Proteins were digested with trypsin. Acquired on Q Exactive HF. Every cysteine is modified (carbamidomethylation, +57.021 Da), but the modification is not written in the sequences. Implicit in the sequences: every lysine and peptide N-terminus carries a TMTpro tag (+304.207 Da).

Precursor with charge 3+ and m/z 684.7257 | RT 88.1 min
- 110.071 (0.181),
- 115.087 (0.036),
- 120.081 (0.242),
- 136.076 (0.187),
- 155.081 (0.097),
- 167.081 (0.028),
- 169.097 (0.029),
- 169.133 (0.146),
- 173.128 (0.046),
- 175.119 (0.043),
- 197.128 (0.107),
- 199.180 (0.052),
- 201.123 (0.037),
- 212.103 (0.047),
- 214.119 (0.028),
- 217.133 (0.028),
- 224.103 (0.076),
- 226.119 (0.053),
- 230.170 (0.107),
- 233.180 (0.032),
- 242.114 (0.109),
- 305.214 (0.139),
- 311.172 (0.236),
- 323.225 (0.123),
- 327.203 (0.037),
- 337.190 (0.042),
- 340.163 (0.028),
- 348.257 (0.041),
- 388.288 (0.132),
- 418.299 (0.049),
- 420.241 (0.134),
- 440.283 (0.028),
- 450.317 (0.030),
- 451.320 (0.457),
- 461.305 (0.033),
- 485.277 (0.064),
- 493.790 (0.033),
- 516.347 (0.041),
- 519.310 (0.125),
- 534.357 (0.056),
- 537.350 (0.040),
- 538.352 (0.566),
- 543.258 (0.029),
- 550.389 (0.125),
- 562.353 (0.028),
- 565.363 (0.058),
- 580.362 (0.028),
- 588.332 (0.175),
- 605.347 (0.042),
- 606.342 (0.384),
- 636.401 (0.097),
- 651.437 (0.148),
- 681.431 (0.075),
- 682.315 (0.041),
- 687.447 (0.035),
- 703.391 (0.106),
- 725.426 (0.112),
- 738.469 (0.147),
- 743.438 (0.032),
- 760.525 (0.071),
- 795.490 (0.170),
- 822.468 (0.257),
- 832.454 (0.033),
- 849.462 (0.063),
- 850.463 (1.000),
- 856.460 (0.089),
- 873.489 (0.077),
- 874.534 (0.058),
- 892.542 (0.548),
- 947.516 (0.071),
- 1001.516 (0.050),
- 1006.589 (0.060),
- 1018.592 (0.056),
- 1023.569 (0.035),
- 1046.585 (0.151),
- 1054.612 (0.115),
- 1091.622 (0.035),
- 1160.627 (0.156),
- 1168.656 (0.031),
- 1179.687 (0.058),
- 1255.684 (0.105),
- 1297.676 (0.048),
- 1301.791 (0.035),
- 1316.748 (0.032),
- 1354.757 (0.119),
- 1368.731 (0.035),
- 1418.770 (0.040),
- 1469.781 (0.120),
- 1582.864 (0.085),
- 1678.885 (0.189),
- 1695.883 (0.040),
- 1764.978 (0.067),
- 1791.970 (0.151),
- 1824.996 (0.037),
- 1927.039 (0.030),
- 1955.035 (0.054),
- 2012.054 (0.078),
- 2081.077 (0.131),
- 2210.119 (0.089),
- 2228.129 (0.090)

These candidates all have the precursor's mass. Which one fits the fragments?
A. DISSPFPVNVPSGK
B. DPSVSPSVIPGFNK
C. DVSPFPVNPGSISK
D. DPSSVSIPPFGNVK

C: DVSPFPVNPGSISK. Counting the matched b and y ions gives 2 for A, 4 for B, 15 for C and 3 for D.

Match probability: 99%
Ions assigned:
  120.081 Imm-F
  155.081 internal PG
  169.133 internal PV-CO
  173.128 internal SI-CO
  197.128 internal PV
  201.123 internal SI
  212.103 internal NP
  214.119 internal VN
  224.103 internal PGS-H2O
  242.114 internal PGS
  305.214 tag ion
  311.172 internal PVN
  420.241 b1+
  451.320 y1+
  519.310 b2+
  538.352 y2+
  588.332 b3-H2O+
  606.342 b3+
  651.437 y3+
  703.391 b4+
  738.469 y4+
  795.490 y5+
  822.468 a5+
  832.454 b5-H2O+
  850.463 b5+
  874.534 y6-H2O+
  892.542 y6+
  947.516 b6+
  1006.589 y7+
  1018.592 a7+
  1046.585 b7+
  1160.627 b8+
  1297.676 b10-NH3+